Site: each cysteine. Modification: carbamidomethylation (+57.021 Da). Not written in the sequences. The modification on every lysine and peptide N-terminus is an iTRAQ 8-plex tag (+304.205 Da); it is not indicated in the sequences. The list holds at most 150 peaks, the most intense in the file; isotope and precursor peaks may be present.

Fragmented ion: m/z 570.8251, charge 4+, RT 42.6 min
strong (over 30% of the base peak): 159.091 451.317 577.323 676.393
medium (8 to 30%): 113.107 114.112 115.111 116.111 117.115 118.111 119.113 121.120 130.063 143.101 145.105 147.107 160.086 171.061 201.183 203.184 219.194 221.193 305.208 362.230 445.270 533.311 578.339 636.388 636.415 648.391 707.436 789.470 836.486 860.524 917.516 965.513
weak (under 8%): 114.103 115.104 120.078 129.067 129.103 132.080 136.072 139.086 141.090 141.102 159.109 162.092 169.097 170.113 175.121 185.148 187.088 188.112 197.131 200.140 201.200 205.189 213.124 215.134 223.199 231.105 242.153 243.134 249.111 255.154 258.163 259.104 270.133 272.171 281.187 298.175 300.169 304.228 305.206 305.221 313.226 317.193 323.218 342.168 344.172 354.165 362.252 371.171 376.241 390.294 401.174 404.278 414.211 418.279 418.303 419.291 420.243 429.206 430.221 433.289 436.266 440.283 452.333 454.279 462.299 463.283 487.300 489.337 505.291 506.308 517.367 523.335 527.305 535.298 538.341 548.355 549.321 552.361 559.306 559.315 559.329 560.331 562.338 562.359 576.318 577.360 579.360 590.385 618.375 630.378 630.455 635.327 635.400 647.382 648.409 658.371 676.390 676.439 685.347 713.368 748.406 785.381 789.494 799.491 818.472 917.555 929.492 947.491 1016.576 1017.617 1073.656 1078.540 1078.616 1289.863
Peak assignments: 451.32 y_1, 636.39 y_3, 707.44 y_4, 836.49 y_5, 965.51 y_6, 1078.62 y_7, 362.23 b_1, 463.28 b_2, 577.32 b_3, 676.39 b_4, 789.47 b_5, 860.52 b_6, 562.36 y_2-NH3, 818.47 y_5-H2O, 947.49 y_6-H2O, 445.27 b_2-H2O, 559.31 b_3-H2O, 658.37 b_4-H2O, 549.32 a_3, 414.21 int(AGVW), 159.09 imm W, 113.11 reporter, 114.10 reporter, 114.11 reporter, 115.10 reporter, 115.11 reporter, 116.11 reporter, 117.12 reporter, 118.11 reporter, 119.11 reporter, 121.12 reporter
Best hit: GTNVIAGVWLEEAGQK 0.99
Calculated mass: 2279.2735 Da; Error: -1.0 ppm; Share of listed intensity explained: 43%; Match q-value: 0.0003; Order taken from the database: G7-W9, G14-Q15

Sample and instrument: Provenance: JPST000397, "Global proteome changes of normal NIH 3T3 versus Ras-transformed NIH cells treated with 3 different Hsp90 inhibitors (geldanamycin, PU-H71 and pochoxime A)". Organism: Mus musculus. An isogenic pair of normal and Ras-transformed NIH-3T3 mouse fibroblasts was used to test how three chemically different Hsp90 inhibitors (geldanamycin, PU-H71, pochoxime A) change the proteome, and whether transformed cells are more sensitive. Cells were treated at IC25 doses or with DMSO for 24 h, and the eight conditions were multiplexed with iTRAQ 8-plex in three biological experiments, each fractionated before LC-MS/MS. Sample details: material: cultured fibroblast cells; time: 24 h treatment; medium: DMEM with 10% fetal bovine serum; mixed in run: normal NIH-3T3 and Ras-transformed NIH-3T3 cells treated with vehicle (DMSO), geldanamycin, PU-H71 or pochoxime A. For digestion, trypsin was used. Note that the instrument was TripleTOF 5600.